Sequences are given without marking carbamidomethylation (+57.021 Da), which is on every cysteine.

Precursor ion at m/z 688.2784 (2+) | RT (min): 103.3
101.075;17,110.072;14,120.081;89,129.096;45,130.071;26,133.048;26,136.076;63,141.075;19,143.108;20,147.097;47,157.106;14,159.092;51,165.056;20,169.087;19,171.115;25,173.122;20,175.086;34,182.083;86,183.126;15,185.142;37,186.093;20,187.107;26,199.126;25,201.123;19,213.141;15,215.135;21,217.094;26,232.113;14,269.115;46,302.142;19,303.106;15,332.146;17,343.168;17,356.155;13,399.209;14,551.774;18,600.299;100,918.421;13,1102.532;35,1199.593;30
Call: SEDCLCAALSSY - 50%
Observed mass: 1374.542 Da
Annotated peaks:
mz,ion
182.083,y1
269.115,y2
136.076,imm(Y)

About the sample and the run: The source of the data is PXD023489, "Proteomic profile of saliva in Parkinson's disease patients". The origin of the sample is Homo sapiens. Experimental condition: material: saliva. The proteins had been digested by trypsin. The instrument was Q Exactive.